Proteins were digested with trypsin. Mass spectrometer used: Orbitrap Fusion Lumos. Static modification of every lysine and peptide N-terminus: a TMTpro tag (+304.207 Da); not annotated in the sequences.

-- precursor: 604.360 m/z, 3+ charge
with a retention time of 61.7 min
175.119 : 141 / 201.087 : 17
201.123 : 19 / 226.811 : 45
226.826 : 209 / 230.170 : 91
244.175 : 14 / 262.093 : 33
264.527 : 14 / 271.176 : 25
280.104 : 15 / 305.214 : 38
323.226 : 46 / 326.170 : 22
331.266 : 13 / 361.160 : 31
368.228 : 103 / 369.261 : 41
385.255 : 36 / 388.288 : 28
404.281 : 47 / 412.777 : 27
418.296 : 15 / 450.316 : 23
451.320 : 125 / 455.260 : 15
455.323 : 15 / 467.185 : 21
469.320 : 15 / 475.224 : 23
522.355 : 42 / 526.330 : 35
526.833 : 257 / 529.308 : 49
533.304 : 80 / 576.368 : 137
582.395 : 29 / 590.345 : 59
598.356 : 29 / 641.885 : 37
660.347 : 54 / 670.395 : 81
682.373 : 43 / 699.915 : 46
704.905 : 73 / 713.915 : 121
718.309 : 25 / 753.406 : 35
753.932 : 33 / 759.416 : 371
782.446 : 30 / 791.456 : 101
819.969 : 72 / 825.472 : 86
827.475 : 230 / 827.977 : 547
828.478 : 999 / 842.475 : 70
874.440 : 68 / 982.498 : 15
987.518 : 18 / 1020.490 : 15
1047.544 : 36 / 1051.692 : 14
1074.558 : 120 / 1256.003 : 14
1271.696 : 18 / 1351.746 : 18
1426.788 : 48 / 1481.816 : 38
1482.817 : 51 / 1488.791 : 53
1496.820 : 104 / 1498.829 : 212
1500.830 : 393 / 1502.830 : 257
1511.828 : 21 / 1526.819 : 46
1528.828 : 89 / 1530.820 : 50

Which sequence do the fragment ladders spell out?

Neutral precursor mass: 1810.058 Da, from m/z 604.360 at charge 3+.

y ladder, read from the C-terminal end, beginning with water plus a proton (19.018):
y1 175.119: +156.101 = R
y3 385.255: +210.136 = perhaps L/I + P (order unknown)
y5 529.308: +144.053 = perhaps G + S (order unknown)
y6 660.347: +131.039 = M
y7 759.416: +99.069 = V
y8 874.440: +115.024 = D
y9 987.518: +113.078 = L/I
y10 1074.558: +87.040 = S
Difference between MH+ and the last y ion: 736.51 = K(+304.21) with the terminal +304.21

What the steps support is KSLDVM<144.053><210.136>R; they leave the rest open. L = Leu or Ile.

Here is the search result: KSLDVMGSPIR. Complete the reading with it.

144.053 = GS (calculated 144.053)
210.136 = PI (calculated 210.137)
Whole peptide: calculated 1810.063 Da, measured 1810.058.

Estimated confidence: near certain, 99%
What each peak is: 175.12 = y1; 385.26 = y3; 529.31 = y5; 660.35 = y6; 759.42 = y7; 874.44 = y8; 987.52 = y9; 1074.56 = y10; 369.26 = b1(2+); 412.78 = b2(2+); 469.32 = b3(2+); 526.83 = b4(2+); 576.37 = b5(2+); 641.89 = b6(2+); 670.40 = b7(2+); 713.92 = b8(2+); 271.18 = y2-NH3; 368.23 = y3-NH3; 455.26 = y4-NH3; 704.91 = b8-H2O(2+); 753.93 = b9-NH3(2+); 598.36 = p-H2O(3+); 305.21 = intact tag